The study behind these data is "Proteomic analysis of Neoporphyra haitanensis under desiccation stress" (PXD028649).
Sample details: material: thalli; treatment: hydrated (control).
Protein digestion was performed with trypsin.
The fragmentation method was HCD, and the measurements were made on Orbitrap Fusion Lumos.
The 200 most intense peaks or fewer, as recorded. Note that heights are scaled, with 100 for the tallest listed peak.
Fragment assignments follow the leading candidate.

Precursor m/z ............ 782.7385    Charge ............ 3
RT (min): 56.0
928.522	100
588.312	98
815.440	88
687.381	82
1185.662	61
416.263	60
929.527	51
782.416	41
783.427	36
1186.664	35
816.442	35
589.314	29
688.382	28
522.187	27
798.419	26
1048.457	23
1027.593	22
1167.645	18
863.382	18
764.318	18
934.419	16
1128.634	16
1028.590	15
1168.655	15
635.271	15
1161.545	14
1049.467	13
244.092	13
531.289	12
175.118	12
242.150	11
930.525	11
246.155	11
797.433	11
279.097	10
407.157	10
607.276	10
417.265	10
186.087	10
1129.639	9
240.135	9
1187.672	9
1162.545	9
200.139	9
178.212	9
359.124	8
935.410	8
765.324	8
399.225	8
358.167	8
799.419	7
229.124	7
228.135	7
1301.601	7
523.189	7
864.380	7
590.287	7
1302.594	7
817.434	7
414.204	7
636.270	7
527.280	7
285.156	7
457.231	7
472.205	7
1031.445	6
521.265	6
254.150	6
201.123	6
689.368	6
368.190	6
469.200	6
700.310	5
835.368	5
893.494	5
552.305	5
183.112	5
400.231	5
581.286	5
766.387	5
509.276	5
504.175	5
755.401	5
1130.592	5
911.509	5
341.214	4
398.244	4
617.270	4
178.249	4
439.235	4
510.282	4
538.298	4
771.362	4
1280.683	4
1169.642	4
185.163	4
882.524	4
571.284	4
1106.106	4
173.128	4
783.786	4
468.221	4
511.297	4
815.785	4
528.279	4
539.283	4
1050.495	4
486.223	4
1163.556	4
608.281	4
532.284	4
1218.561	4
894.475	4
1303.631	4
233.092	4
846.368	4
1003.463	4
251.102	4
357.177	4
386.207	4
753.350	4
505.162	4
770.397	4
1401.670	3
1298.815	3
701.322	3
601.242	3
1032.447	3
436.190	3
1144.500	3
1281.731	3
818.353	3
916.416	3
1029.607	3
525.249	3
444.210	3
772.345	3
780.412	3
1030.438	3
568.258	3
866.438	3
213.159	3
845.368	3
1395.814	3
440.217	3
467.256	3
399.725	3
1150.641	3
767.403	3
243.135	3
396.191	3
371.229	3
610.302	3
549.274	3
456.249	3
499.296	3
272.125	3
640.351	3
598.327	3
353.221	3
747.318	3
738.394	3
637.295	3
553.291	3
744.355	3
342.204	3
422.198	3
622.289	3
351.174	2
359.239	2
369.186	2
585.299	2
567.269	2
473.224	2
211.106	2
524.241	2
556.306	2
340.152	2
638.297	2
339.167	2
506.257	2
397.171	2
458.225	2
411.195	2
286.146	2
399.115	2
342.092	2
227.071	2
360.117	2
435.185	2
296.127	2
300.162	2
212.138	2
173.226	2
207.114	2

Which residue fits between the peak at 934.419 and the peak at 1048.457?
A difference of 114.038 is observed; it matches asparagine (N), residue mass 114.043.

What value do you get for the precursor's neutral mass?
The calculation (m/z − 1.00728) × 3 returns 2345.194 Da.

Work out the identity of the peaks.
175.118 -> y1 +R | 246.155 -> y2 +A | 359.239 -> y3 +I | 416.263 -> y4 +G | 531.289 -> y5 +D | 588.312 -> y6 +G | 687.381 -> y7 +V | 815.440 -> y8 +Q | 928.522 -> y9 +L | 1027.593 -> y10 +V | 1128.634 -> y11 +T | 1185.662 -> y12 +G | 279.097 -> b2 +YD | 407.157 -> b3 +Q | 522.187 -> b4 +D | 635.271 -> b5 +I | 764.318 -> b6 +E | 863.382 -> b7 +V | 934.419 -> b8 +A | 1048.457 -> b9 +N | 1161.545 -> b10 +I | 1218.561 -> b11 +G | 571.284 -> y6-NH3 | 286.146 -> y6-NH3²⁺ | 797.433 -> y8-H2O | 798.419 -> y8-NH3 | 456.249 -> y9-NH3²⁺ | 556.306 -> y11-NH3²⁺ | 1167.645 -> y12-H2O | 1281.731 -> y13-NH3 | 504.175 -> b4-H2O | 505.162 -> b4-NH3 | 845.368 -> b7-H2O | 916.416 -> b8-H2O | 1031.445 -> b9-NH3 | 1301.601 -> b12-H2O | 1401.670 -> b13-NH3 | 251.102 -> a2 | 607.276 -> a5 | 173.128 -> TV-CO internal | 183.112 -> TV-H2O internal | 185.163 -> VL-CO internal | 186.087 -> AN internal | 200.139 -> NI-CO internal | 201.123 -> TV internal | 213.159 -> VL internal | 228.135 -> NI internal | 242.150 -> LQ internal | 243.135 -> IE internal | 244.092 -> DQ internal | 272.125 -> VGD internal | 285.156 -> VAN internal | 342.204 -> IEV internal | 357.177 -> QDI internal | 359.124 -> DQD internal | 371.229 -> IGTV internal | 386.207 -> NIGT internal | 398.244 -> VANI internal | 457.231 -> DIEV internal | 472.205 -> DQDI internal | 486.223 -> QDIE internal | 417.265 -> y4 13C | 523.189 -> b4 13C | 589.314 -> y6 13C | 608.281 -> a5 13C | 636.270 -> b5 13C | 688.382 -> y7 13C | 765.324 -> b6 13C | 799.419 -> y8-NH3 13C | 816.442 -> y8 13C | 864.380 -> b7 13C | 929.527 -> y9 13C | 930.525 -> y9 13C2 | 1028.590 -> y10 13C | 1032.447 -> b9-NH3 13C | 1049.467 -> b9 13C | 1129.639 -> y11 13C | 1162.545 -> b10 13C | 1163.556 -> b10 13C2 | 1168.655 -> y12-H2O 13C | 1186.664 -> y12 13C | 1187.672 -> y12 13C2 | 1302.594 -> b12-H2O 13C

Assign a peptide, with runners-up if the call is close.
YDQDIEVANIGTVLQVGDGIAR
Posterior probability: 0.99

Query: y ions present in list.
y1, y2, y3, y4, y5, y6, y7, y8, y9, y10, y11 and y12.

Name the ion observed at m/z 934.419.
mz=934.419; ion=b8; description=the first 8 residues (YDQDIEVA), charge 1+